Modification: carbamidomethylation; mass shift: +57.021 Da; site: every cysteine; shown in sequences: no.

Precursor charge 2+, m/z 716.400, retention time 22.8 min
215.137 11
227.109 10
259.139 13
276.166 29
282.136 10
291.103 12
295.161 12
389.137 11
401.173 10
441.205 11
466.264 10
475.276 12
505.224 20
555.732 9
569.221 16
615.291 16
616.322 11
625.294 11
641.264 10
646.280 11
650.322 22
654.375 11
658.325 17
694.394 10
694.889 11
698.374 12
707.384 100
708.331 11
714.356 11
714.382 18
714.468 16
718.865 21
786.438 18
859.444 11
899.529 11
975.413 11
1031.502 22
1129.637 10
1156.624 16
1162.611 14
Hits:
1. RLSGATVTIQETR - very likely
Mods: none
Elemental formula: C59H106N20O21
Intensity explained: 32%
Observed mass: 1430.785 Da
Residues whose order the peaks leave open: R1-L2, S3-T8, Q10-E11, T12-R13
Peak assignments: 259.139 (y2-NH3); 276.166 (y2); 707.384 (parent-H2O(2+)); 786.438 (b8); 899.529 (b9); 1156.624 (b11); 1162.611 (y11)

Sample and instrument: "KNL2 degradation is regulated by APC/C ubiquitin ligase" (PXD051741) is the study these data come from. Sample origin: Arabidopsis thaliana. Recorded for this sample: extract: IgG bead affinity purification, in-gel tryptic digest. Cleaved with trypsin. Instrument of acquisition: maXis.